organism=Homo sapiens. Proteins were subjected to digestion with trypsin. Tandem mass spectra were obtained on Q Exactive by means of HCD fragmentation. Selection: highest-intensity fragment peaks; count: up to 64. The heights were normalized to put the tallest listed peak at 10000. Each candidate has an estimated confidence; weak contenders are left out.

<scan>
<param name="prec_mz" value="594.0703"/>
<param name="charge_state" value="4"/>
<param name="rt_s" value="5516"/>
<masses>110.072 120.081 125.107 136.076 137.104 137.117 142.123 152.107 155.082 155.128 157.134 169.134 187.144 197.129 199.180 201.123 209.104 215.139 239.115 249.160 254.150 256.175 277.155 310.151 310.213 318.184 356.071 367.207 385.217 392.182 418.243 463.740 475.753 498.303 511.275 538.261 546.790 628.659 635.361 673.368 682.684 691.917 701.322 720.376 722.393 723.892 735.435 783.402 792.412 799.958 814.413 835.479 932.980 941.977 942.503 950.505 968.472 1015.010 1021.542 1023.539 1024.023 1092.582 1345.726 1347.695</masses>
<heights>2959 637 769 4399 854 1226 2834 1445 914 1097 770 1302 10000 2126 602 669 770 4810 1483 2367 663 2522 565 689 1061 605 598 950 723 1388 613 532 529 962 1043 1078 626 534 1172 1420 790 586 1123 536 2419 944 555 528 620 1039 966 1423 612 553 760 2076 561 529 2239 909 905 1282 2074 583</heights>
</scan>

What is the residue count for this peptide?
The peptide has 22 residues.

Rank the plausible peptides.
LTLYDIAHTPGVAADLSHIETK(+8.01) 0.99

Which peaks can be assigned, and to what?
ion	m/z
imm(H)	110.072
imm(Y)	136.076
y1-H2O	137.117
int(PG)	155.082
y1	155.128
a2	187.144
b2-H2O	197.129
int(LS)	201.123
int(AH)	209.104
b2	215.139
int(HT)	239.115
int(LY-CO)	249.160
int(PGV)	254.150
y2	256.175
int(LY)	277.155
int(AHT)	310.151
b3-H2O	310.213
y5^2	318.184
y3-H2O	367.207
y3	385.217
int(LYD)	392.182
y7^2	418.243
y8^2	475.753
y4	498.303
y9^2	511.275
y10^2	546.790
y5	635.361
y13^2	673.368
y19^3	682.684
y20^3	720.376
y6	722.393
y14^2	723.892
y15-H2O^2	783.402
y15^2	792.412
y7	835.479
y18-H2O^2	932.980
y8	950.505
y19-NH3^2	1015.010
y9	1021.542
y10	1092.582
y13	1345.726